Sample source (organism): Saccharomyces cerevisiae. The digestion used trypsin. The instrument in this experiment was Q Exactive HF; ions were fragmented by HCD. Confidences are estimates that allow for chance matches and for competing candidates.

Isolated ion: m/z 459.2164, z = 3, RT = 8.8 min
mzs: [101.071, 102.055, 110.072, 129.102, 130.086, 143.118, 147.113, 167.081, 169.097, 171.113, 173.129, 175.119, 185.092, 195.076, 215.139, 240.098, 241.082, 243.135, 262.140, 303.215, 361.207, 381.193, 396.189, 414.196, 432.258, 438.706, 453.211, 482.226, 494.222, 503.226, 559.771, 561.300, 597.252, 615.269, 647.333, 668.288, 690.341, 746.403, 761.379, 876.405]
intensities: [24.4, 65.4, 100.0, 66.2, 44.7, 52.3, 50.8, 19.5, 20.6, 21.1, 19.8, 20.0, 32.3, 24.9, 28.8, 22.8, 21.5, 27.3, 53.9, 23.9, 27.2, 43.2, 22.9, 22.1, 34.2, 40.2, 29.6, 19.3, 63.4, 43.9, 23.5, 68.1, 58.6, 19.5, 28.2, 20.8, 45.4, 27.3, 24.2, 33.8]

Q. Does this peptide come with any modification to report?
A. No.

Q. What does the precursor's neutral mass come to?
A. Subtract 1.00728 from the m/z and multiply the result by 3: 1374.627 Da.

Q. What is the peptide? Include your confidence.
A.
1. QELEDAEEERK, secure, 99%

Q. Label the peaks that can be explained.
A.
  561.300 y4
  129.102 y1-H2O
  102.055 E immonium
  494.222 y8-H2O^2+
  597.252 b5-H2O
  147.113 y1
  690.341 y5
  130.086 y1-NH3
  503.226 y8^2+
  381.193 y6^2+
  438.706 y7^2+
  432.258 y3
  876.405 y7
  453.211 prec-H2O^3+
  215.139 EL-CO internal
  243.135 EL internal
  101.071 a1
  761.379 y6
  303.215 y2
  559.771 y9^2+
  240.098 b2-H2O
  241.082 b2-NH3
  668.288 b6-H2O
  615.269 b5
  482.226 b4-H2O

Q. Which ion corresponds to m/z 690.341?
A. m/z: 690.341 | Ion: y5 | Description: the last 5 residues (EEERK), charge 1+

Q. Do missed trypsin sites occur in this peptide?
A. 1, namely after R10.

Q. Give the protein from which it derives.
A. Transcription elongation factor SPT6 (SPT6, P23615), residues 1229 to 1239.